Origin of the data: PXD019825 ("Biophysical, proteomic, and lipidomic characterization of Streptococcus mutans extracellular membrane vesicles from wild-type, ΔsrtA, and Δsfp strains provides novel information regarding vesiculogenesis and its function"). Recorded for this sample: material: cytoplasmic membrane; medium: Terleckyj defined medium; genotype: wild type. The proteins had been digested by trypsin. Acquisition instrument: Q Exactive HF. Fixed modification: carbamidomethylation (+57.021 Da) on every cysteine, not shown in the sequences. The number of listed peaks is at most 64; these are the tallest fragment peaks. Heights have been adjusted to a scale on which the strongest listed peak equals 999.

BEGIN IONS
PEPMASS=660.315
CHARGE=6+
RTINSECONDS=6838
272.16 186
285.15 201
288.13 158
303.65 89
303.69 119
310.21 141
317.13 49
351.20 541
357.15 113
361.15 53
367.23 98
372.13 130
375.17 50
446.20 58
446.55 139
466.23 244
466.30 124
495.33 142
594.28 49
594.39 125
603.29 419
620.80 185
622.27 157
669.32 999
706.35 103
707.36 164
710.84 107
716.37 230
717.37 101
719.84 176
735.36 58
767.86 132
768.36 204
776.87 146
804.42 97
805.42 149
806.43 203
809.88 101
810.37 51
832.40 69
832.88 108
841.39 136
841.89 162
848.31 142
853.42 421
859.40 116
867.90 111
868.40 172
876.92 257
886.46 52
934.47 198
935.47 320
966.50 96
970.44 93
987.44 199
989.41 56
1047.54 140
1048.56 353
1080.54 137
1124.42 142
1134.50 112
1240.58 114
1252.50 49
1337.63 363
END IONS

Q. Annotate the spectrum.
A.
y3 +FGK	351.20
y4 +D	466.23
y5 +H	603.29
y6 +L	716.37
y7 +H	853.42
y8 +I	966.50
y9 +N	1080.54
y10 +C	1240.58
y10(2+)	620.80
y11 +P	1337.63
y11(2+)	669.32
y11(3+)	446.55
y12(2+) +T	719.84
y13(2+) +N	776.87
y14(2+) +E	841.39
y15(2+) +A	876.92
y22(3+)	832.40
b4	361.15
b8	848.31
b10 +FE	1124.42
b11 +K	1252.50
b15(2+)	809.88
b16(2+) +V	859.40
y12-H2O(2+)	710.84
y13-H2O(2+)	767.86
y13-NH3(2+)	768.36
y14-NH3(2+)	832.88
y15-H2O(2+)	867.90
y15-NH3(2+)	868.40
int. TW	288.13
int. PIV	310.21
int. GMQ	317.13
int. STW-H2O	357.15
int. PIVG	367.23
int. PCN	372.13
int. STW	375.17
int. STWA	446.20
int. PCNIH	622.27
int. PCNIHL	735.36
y14(2+) isotope	841.89

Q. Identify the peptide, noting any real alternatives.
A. ATGMQDEDFEKPIVGVISTWAENTPCNIHLHDFGK
P(correct): 0.99